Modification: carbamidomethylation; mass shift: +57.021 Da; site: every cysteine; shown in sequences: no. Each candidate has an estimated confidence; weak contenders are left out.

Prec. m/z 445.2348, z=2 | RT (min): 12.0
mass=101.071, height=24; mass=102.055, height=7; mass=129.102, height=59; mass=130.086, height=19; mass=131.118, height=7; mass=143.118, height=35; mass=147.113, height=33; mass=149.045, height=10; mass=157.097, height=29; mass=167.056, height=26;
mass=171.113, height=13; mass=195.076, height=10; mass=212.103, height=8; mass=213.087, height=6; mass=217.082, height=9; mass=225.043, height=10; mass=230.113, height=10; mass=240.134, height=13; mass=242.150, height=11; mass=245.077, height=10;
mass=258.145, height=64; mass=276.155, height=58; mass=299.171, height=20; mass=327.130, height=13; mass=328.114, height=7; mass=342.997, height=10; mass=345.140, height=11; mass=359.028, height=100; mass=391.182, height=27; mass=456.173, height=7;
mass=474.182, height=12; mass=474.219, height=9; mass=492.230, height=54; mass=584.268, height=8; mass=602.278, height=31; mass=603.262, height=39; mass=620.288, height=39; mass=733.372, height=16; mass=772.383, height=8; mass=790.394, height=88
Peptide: VGIQTDEK, 0.99
Formula: C37H64N10O15; Theoretical neutral mass: 888.4553 Da; Precursor mass error: -0.2 ppm; Explained intensity: 78%; Bond coverage: 7 of 7; Organism: Mus musculus; Observed mass: 888.455 Da; Order taken from the database: none
Assigned peaks:
mz,ion
147.113,y1
276.155,y2
391.182,y3
492.230,y4
620.288,y5
733.372,y6
790.394,y7
157.097,b2
130.086,y1-NH3
258.145,y2-H2O
474.219,y4-H2O
602.278,y5-H2O
603.262,y5-NH3
772.383,y7-H2O
129.102,a2
143.118,internal-GI-CO
171.113,internal-GI
212.103,internal-QT-H2O
217.082,internal-TD
230.113,internal-QT
242.150,internal-IQ
245.077,internal-DE
299.171,internal-GIQ
327.130,internal-QTD-H2O
345.140,internal-QTD
474.182,internal-QTDE
101.071,Imm-Q
102.055,Imm-E

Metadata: Organism(s): Mus musculus. The enzyme used for digestion was trypsin. Fragmentation was carried out by HCD.